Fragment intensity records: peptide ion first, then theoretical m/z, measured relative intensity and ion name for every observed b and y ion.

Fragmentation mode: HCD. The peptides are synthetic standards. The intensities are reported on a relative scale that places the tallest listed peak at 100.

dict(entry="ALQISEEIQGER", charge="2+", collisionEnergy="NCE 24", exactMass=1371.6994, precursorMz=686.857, mass_to_charge=[175.119, 185.128, 304.162, 313.187, 361.183, 426.271, 474.225, 489.242, 513.303, 594.796, 602.326, 642.346, 651.338, 731.368, 771.388, 860.411, 884.472, 947.443, 1012.531, 1060.527, 1188.585], i=[7, 23, 2, 91, 28, 18, 2, 24, 8, 28, 18, 3, 3, 21, 7, 26, 5, 100, 2, 57, 10], label=["y1", "b2", "y2", "b3", "y3", "b4", "y8++", "y4", "b5", "y10++", "y5", "b6", "y11++", "y6", "b7", "y7", "b8", "y8", "b9", "y9", "y10"])

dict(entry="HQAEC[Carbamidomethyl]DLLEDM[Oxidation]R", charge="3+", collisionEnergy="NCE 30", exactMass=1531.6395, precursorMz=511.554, mass_to_charge=[175.119, 233.606, 266.125, 313.621, 322.154, 337.162, 340.158, 371.135, 396.700, 437.181, 466.204, 484.219, 566.224, 626.235, 679.308, 741.262, 792.392, 854.346, 907.419, 967.430], i=[6, 8, 19, 4, 25, 13, 6, 2, 1, 18, 26, 4, 71, 7, 49, 100, 6, 45, 1, 2], label=["y1", "b4++", "b2", "b5++", "y2", "b3", "y5++", "b6++", "y6++", "y3", "b4", "b8++", "y4", "b5", "y5", "b6", "y6", "b7", "y7", "b8"])

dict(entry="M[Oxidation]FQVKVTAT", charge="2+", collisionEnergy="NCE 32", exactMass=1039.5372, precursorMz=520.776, mass_to_charge=[120.066, 191.103, 292.150, 295.111, 325.670, 375.204, 423.170, 425.728, 447.258, 461.247, 519.314, 522.238, 618.382, 650.333, 746.441, 749.401, 850.449, 893.509, 921.486], i=[100, 40, 7, 43, 4, 8, 60, 11, 6, 9, 38, 39, 40, 9, 35, 26, 23, 14, 14], label=["y1", "y2", "y3", "b2", "b5++", "b6++", "b3", "b7++", "y8++", "b8++", "y5", "b4", "y6", "b5", "y7", "b6", "b7", "y8", "b8"])

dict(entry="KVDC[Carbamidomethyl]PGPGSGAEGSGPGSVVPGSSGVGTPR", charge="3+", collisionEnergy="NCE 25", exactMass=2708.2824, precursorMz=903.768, mass_to_charge=[272.172, 343.198, 430.241, 457.738, 503.228, 507.272, 586.331, 657.302, 673.363, 677.360, 678.796, 705.870, 727.322, 755.833, 760.395, 799.349, 811.377, 817.416, 848.883, 898.409, 914.469, 1013.537, 1026.467, 1104.038, 1112.606, 1155.510, 1199.638, 1212.531, 1299.563, 1353.712, 1356.585, 1696.760, 1795.828], i=[3, 2, 2, 31, 7, 9, 2, 3, 2, 7, 2, 3, 1, 4, 2, 9, 1, 4, 13, 26, 100, 25, 3, 2, 5, 4, 1, 2, 4, 2, 6, 2, 4], label=["y2", "b3", "y4", "y10++", "b4", "y11++", "y6", "b6", "y7", "y15++", "b15++", "y16++", "b16++", "b17++", "y8", "b18++", "b8", "y9", "b19++", "b9", "y10", "y11", "b11", "y26++", "y12", "b12", "y13", "b13", "b14", "y15", "b15", "b19", "b20"])

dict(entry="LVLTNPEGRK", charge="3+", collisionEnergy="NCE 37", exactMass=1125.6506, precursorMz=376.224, mass_to_charge=[147.113, 213.160, 293.669, 303.214, 350.690, 360.235, 489.278, 586.331, 700.374, 801.421, 914.505], i=[5, 30, 34, 1, 3, 41, 25, 100, 28, 23, 2], label=["y1", "b2", "y5++", "y2", "y6++", "y3", "y4", "y5", "y6", "y7", "y8"])

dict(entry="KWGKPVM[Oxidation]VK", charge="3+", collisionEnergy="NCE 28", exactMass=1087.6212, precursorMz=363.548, mass_to_charge=[147.113, 246.181, 250.653, 295.173, 315.182, 359.220, 372.203, 387.731, 393.217, 471.765, 480.770, 492.285, 500.298, 589.338, 717.433, 774.454], i=[35, 11, 4, 46, 9, 6, 20, 6, 26, 4, 56, 22, 13, 100, 6, 19], label=["y1", "y2", "b4++", "y5++", "b2", "y6++", "b3", "y7++", "y3", "b8++", "y8++", "y4", "b4", "y5", "y6", "y7"])

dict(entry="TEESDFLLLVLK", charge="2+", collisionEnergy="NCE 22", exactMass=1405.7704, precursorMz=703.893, mass_to_charge=[147.113, 231.098, 260.197, 359.265, 360.140, 447.172, 472.349, 562.199, 585.433, 588.847, 653.369, 698.517, 709.268, 822.352, 845.586, 935.436, 960.613, 1047.645, 1048.520, 1147.588, 1176.688, 1260.672], i=[12, 100, 58, 34, 30, 8, 25, 11, 18, 7, 4, 17, 7, 9, 16, 11, 17, 43, 6, 17, 88, 3], label=["y1", "b2", "y2", "y3", "b3", "b4", "y4", "b5", "y5", "y10++", "y11++", "y6", "b6", "b7", "y7", "b8", "y8", "y9", "b9", "b10", "y10", "b11"])

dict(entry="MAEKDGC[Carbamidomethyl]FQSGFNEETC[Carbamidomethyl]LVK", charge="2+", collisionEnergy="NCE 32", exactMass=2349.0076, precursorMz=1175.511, mass_to_charge=[147.113, 203.085, 246.181, 332.127, 359.265, 519.296, 575.249, 620.344, 632.271, 749.386, 792.302, 801.322, 878.429, 916.367, 939.370, 992.472, 1009.951, 1067.428, 1074.472, 1154.460, 1196.562, 1283.594, 1558.721, 1775.773, 1890.800], i=[36, 36, 53, 51, 26, 31, 65, 50, 22, 32, 29, 15, 22, 31, 27, 35, 27, 63, 16, 23, 58, 100, 31, 35, 23], label=["y1", "b2", "y2", "b3", "y3", "y4", "b5", "y5", "b6", "y6", "b7", "b14++", "y7", "b16++", "b8", "y8", "y17++", "b9", "y18++", "b10", "y10", "y11", "y13", "y15", "y16"])

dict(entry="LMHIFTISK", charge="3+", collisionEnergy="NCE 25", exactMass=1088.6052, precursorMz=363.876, mass_to_charge=[147.113, 174.118, 191.599, 224.642, 234.145, 248.141, 298.176, 347.229, 372.199, 382.191, 423.248, 448.277, 488.768, 495.275, 595.345, 642.343, 708.429, 743.391, 845.488], i=[25, 3, 2, 3, 82, 1, 2, 30, 2, 83, 61, 42, 100, 17, 40, 9, 61, 11, 11], label=["y1", "y3++", "b3++", "y4++", "y2", "b4++", "y5++", "y3", "b6++", "b3", "y7++", "y4", "y8++", "b4", "y5", "b5", "y6", "b6", "y7"])

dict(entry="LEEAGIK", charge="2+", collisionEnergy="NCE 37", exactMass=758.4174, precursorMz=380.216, mass_to_charge=[147.113, 243.134, 260.197, 317.218, 372.177, 388.255, 517.298, 646.341], i=[100, 26, 20, 39, 9, 27, 17, 16], label=["y1", "b2", "y2", "y3", "b3", "y4", "y5", "y6"])

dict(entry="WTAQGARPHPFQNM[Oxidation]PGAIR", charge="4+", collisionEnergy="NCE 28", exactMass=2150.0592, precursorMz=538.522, mass_to_charge=[175.119, 257.161, 288.134, 288.203, 330.679, 359.240, 416.262, 459.899, 487.230, 497.913, 503.254, 513.314, 546.925, 573.790, 598.306, 621.985, 625.315, 655.667, 660.350, 689.344, 746.366, 774.393, 819.883, 832.926, 902.451, 1005.501], i=[5, 13, 4, 3, 1, 5, 15, 2, 4, 5, 6, 100, 2, 9, 3, 14, 4, 16, 4, 11, 30, 5, 4, 3, 3, 3], label=["y1", "y5++", "b2", "y2", "y6++", "y3", "y4", "b12+++", "b4", "b13+++", "b9++", "y5", "b14+++", "y10++", "y16+++", "y17+++", "b11++", "y18+++", "y6", "b12++", "b13++", "y7", "b14++", "y15++", "y8", "b9"])